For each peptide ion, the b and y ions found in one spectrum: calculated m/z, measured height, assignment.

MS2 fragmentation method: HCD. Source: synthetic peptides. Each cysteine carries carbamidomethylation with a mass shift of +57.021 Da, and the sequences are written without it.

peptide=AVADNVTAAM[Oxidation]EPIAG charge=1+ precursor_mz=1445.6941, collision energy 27
260.160 14 <y3>
357.213 460 <y4>
471.220 82 <b5>
486.256 113 <y5>
570.288 255 <b6>
633.291 190 <y6>
671.336 251 <b7>
704.328 270 <y7>
742.373 422 <b8>
775.365 231 <y8>
813.410 491 <b9>
876.413 268 <y9>
960.445 427 <b10>
975.482 34 <y10>
1089.488 999 <b11>
1186.541 54 <b12>
1275.589 25 <y13>
1299.625 201 <b13>
1370.662 188 <b14>

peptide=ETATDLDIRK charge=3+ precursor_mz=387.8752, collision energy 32
147.113 240 <y1>
208.653 170 <y3²⁺>
231.098 23 <b2>
266.166 45 <y4²⁺>
303.214 146 <y2>
322.708 312 <y5²⁺>
380.222 275 <y6²⁺>
416.298 999 <y3>
430.745 386 <y7²⁺>
466.264 194 <y8²⁺>
508.256 20 <b9²⁺>
516.788 30 <y9²⁺>
531.325 799 <y4>
644.409 472 <y5>
759.436 490 <y6>
860.484 107 <y7>

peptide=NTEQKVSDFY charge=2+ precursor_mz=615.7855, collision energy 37
182.081 999 <y1>
216.098 504 <b2>
329.150 277 <y2>
345.140 151 <b3>
473.199 109 <b4>
601.294 62 <b5>
700.362 166 <b6>
758.372 136 <y6>
787.394 34 <b7>
902.421 142 <b8>
1015.473 41 <y8>

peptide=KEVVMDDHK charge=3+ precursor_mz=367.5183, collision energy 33
147.113 528 <y1>
258.145 395 <b2>
284.172 999 <y2>
357.213 989 <b3>
399.199 338 <y3>
456.282 534 <b4>
514.226 741 <y4>
645.266 422 <y5>
744.334 248 <y6>

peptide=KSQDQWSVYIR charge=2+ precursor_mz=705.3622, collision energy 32
175.119 352 <y1>
216.134 118 <b2>
288.203 99 <y2>
344.193 78 <b3>
451.266 302 <y3>
459.220 258 <b4>
550.335 132 <y4>
587.278 43 <b5>
597.799 14 <y9²⁺>
637.367 586 <y5>
773.358 61 <b6>
823.446 598 <y6>
860.390 15 <b7>
951.505 687 <y7>
959.458 72 <b8>
1066.532 540 <y8>
1122.521 55 <b9>
1194.590 360 <y9>
1235.605 26 <b10>
1281.622 999 <y10>

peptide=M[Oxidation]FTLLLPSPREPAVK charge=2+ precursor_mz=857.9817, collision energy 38
147.113 59 <y1>
246.181 25 <y2>
295.111 419 <b2>
396.159 270 <b3>
414.271 88 <y4>
490.780 20 <y9²⁺>
509.243 70 <b4>
543.314 9 <y5>
547.322 13 <y10²⁺>
622.327 32 <b5>
651.350 10 <b11²⁺>
699.415 9 <y6>
735.395 30 <b13²⁺>
796.468 84 <y7>
883.500 46 <y8>
980.552 999 <y9>
1093.636 317 <y10>
1206.720 219 <y11>
1319.805 91 <y12>
1420.852 80 <y13>
1567.921 8 <y14>